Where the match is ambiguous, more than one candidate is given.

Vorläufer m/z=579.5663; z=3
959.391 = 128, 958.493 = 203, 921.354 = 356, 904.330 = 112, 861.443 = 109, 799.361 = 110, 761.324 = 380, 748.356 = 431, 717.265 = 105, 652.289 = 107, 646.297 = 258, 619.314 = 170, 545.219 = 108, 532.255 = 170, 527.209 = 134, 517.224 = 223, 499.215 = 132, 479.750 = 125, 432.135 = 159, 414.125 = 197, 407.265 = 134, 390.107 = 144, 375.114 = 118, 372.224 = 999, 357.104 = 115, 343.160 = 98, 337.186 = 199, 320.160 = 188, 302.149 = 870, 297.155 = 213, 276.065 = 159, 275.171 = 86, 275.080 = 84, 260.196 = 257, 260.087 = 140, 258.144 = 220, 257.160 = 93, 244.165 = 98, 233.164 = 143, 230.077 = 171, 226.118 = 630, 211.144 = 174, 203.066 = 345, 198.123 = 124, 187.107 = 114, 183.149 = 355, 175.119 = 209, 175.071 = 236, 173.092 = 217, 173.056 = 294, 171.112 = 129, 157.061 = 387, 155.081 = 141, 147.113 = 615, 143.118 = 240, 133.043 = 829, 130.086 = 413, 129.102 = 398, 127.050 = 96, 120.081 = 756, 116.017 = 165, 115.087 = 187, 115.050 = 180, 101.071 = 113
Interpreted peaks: 101.071: immonium Q, 129.102: y1-H2O, 130.086: y1-NH3, 133.043: immonium C(cam), 147.113: y1, 175.071: a2, 203.066: b2, 230.077: int. GDG, 257.160: y2-H2O, 258.144: y2-NH3, 260.087: b3, 275.171: y2, 343.160: int. GDGI, 357.104: b4-H2O, 372.224: y3, 375.114: b4, 390.107: int. C(+57.02)DN, 414.125: b5-H2O, 432.135: b5, 517.224: a6, 527.209: b6-H2O, 532.255: y4, 545.219: b6, 646.297: y5, 717.265: b8, 761.324: y6, 904.330: y7-NH3, 921.354: y7
ID: SDGDGIGDVC(+57.02)DNC(+57.02)PQK
P(correct): 99%
Calculated mass: 1735.6778 Da | Share of listed intensity explained: 47% | Bonds covered: 13 of 15 | Protein's organism: Equus caballus

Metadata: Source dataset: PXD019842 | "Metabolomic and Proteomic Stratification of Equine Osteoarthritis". Organism(s): Equus caballus. Conditions of this sample: material: synovial fluid; extract: ProteoMiner depleted. The sample was digested using trypsin. Spectra were acquired on Q Exactive.